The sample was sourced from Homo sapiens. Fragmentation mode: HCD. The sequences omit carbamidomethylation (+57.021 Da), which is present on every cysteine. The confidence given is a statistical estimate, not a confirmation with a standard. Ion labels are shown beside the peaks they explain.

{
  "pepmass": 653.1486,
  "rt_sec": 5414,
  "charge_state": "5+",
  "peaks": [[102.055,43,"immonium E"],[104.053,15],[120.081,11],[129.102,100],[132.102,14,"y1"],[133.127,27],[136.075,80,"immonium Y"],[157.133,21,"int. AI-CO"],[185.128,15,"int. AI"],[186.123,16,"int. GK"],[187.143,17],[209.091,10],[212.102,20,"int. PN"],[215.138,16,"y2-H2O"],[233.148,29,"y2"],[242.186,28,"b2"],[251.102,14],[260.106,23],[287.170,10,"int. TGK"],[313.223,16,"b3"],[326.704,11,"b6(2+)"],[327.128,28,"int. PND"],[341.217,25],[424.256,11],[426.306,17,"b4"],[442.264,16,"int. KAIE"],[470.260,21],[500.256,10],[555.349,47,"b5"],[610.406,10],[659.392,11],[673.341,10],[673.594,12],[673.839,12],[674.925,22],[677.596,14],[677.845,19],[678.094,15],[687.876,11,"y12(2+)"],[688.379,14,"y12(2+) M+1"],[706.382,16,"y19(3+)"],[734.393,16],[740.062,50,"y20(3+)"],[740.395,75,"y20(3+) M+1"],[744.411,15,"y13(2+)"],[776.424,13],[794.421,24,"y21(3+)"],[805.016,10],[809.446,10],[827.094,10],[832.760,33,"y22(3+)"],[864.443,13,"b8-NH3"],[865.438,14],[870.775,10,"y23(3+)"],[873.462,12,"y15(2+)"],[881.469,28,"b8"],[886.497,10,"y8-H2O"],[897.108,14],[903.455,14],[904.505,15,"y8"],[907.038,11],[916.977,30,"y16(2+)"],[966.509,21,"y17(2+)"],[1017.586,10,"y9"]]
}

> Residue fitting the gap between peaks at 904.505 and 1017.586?
That is a gap of 113.081, so it matches leucine or isoleucine (L/I) (residue mass 113.084).

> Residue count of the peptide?
The peptide has 29 residues.

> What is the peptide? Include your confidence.
LKAIEPNDYTGKVSEEIEDIIKKGETQTL [0.99]

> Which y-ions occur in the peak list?
y1, y2, y8, y9, y12, y13, y15, y16, y17, y19, y20, y21, y22 and y23.

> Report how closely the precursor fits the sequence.
The calculated value is m/z 653.1478, and the resulting error is +1.2 ppm.

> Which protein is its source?
Gamma-glutamylcyclotransferase (GGCT, O75223), residues 160 to 188.